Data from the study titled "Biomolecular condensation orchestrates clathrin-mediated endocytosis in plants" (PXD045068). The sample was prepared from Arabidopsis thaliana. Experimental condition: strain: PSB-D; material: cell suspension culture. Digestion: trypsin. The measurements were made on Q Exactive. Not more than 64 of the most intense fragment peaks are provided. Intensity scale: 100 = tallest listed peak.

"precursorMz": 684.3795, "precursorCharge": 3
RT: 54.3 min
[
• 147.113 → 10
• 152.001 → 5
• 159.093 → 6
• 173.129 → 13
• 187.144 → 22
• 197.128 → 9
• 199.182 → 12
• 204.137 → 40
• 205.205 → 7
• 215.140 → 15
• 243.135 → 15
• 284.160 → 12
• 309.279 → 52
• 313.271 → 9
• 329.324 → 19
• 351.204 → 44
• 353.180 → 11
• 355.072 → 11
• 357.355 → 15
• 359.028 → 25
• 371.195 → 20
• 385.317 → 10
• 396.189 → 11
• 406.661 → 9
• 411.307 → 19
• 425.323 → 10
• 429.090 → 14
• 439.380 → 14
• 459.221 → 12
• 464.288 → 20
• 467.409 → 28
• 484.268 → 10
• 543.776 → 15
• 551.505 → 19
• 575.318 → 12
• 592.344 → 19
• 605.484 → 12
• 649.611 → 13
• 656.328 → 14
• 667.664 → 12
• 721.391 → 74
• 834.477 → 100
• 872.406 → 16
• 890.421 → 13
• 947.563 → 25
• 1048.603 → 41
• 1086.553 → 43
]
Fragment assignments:
  147.113 y1
  204.137 y2
  351.204 y3
  464.288 y4
  592.344 y5
  721.391 y6
  834.477 y7
  947.563 y8
  1048.603 y9
  656.328 b7
  890.421 b9
  575.318 y5-NH3
  396.189 b5-H2O
  872.406 b9-H2O
  1086.553 b11-H2O
  187.144 internal TI-CO
  197.128 internal TI-H2O
  215.140 internal TI
  243.135 internal IE
  371.195 internal IEQ
Likeliest peptide: GPGTTIEFSITLIEQLFGK - 0.90
PTMs: none; Precursor error: +8.8 ppm; Backbone bonds with an ion: 11 of 18; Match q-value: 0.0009; Source protein: Protein DJ-1 homolog A (DJ1A, Q9FPF0); Position in protein: 158-176